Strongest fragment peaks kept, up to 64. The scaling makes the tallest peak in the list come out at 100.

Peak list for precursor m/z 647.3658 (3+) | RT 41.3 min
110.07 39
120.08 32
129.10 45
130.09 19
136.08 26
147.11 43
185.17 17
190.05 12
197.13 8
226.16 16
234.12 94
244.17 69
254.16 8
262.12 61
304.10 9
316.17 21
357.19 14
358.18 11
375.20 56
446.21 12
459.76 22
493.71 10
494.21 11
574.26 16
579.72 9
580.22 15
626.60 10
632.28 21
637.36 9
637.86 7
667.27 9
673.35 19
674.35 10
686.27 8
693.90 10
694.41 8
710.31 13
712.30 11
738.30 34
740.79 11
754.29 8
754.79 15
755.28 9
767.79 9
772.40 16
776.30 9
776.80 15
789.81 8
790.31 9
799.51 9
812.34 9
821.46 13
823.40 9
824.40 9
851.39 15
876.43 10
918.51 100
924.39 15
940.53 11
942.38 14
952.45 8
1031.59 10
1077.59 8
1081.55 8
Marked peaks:
147.11 → y_1 +K
940.53 → b_8
1077.59 → b_9 +H
637.36 → b_11 2+ +PV
693.90 → b_12 2+ +I
129.10 → y_1-H2O
130.09 → y_1-NH3
799.51 → y_7-CH4SO
110.07 → imm H
120.08 → imm F
Likeliest peptide: RLEQLVNSHPVILFM(+15.99)K
Assignment confidence: 60%
Not ruled out: RPSTAERRPVTRDTGLK 10%
More than one sequence is compatible with the scan.

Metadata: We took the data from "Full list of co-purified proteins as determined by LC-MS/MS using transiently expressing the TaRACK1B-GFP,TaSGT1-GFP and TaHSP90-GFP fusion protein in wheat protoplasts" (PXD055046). Derived from Triticum aestivum. Enzyme used for proteolysis: trypsin. Fragmentation mode: HCD.